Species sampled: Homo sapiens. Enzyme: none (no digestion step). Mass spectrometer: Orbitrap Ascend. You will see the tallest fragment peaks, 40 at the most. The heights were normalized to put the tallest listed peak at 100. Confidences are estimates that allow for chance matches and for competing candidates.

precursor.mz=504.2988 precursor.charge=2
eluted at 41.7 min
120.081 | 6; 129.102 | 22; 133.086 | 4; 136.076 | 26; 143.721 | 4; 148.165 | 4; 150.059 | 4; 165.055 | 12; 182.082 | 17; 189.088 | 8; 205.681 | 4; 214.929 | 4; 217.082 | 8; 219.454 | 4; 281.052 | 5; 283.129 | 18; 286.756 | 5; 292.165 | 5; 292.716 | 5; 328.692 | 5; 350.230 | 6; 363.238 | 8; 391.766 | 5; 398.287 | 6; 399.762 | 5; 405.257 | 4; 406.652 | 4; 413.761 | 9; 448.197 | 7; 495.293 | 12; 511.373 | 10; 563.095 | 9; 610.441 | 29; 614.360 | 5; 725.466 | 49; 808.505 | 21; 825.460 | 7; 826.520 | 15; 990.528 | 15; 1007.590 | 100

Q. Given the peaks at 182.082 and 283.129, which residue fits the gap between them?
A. It works out to 101.047, which fits threonine (T) (residue mass 101.048).

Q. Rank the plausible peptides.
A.
1. RKIIVDTY	very high

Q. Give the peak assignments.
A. 136.076 -> imm(Y), 182.082 -> y1, 189.088 -> int DT-CO, 217.082 -> int DT, 283.129 -> y2, 363.238 -> b6²⁺, 398.287 -> b3, 413.761 -> b7²⁺, 495.293 -> prec-H2O²⁺, 511.373 -> b4, 610.441 -> b5, 725.466 -> b6, 808.505 -> b7-H2O, 826.520 -> b7, 1007.590 -> prec

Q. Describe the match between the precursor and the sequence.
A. Error +1.9 ppm vs. calculated m/z 504.2978.

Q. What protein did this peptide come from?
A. S-adenosylmethionine synthase isoform type-1 (MAT1A, Q00266), residues 264 to 271 (other genes whose proteins hold it: 1).

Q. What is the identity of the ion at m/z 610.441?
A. You are looking at b5 at m/z 610.441, which corresponds to the first 5 residues (RKIIV), charge 1+.

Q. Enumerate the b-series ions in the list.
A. b3, b4, b5, b6 and b7.